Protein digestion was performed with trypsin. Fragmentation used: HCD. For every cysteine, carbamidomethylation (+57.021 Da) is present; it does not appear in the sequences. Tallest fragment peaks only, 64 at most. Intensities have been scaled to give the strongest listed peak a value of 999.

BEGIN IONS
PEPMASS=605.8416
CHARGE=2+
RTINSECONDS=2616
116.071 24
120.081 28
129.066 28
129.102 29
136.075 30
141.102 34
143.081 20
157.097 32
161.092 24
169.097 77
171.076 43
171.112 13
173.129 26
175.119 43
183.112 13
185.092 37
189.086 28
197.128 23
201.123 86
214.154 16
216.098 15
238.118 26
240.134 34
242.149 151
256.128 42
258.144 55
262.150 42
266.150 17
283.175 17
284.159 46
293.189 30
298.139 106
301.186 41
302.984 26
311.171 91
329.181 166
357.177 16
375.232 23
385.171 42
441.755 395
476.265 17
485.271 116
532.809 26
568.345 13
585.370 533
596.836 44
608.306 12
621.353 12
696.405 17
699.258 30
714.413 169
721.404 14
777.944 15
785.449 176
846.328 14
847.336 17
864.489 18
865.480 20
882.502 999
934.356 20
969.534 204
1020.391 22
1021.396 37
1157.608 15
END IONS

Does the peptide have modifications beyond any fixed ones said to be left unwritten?
No.

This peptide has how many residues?
It has 12 residues.

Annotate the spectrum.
{"129.066": "b2", "141.102": "int. PA-CO", "157.097": "int. SP-CO", "169.097": "int. PA", "171.112": "int. GL", "173.129": "int. LS-CO", "175.119": "y1", "183.112": "int. LS-H2O", "185.092": "int. SP", "201.123": "int. LS", "214.154": "a3", "238.118": "int. SPA-H2O", "240.134": "int. GLS-H2O", "242.149": "b3", "256.128": "int. SPA", "258.144": "int. GLS", "262.150": "y2", "298.139": "int. PAE", "301.186": "a4", "311.171": "b4-H2O", "329.181": "b4", "375.232": "y3", "385.171": "int. SPAE", "441.755": "y8++", "476.265": "y9-H2O++", "485.271": "y9++", "532.809": "y10-H2O++", "568.345": "y5-NH3", "585.370": "y5", "596.836": "parent-H2O++", "608.306": "b7-H2O", "696.405": "y6-H2O", "714.413": "y6", "785.449": "y7", "864.489": "y8-H2O", "865.480": "y8-NH3", "882.502": "y8", "969.534": "y9"}

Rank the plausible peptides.
AGLSPAEPLLSR (prob. 0.99)